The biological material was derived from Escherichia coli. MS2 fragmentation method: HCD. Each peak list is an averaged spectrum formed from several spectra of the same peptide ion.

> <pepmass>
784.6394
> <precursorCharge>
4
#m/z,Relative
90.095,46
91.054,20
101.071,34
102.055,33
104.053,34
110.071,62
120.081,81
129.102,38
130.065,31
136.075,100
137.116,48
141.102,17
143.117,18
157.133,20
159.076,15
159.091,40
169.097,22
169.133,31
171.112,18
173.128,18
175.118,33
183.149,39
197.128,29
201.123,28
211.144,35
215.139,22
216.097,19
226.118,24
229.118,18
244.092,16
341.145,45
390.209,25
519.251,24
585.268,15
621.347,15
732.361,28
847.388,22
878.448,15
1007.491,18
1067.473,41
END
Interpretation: MPQDLPPVLAEPHAGWVN(deam)ALEQ(deam)EWLHR, probability 0.25; alternatively MPQDLPPVLAEPHAGWVN(deam)ALEQEWLHR(cit), probability 0.20; alternatively MPQDLPPVLAEPHAGWVNALEQ(deam)EWLHR(cit), probability 0.10
What each peak is for the first candidate: 101.071 imm Q, 102.055 imm E, 104.053 imm M, 110.071 imm H, 159.091 imm W, 175.118 y1, 585.268 b5, 847.388 y14-NH3²⁺, 878.448 b8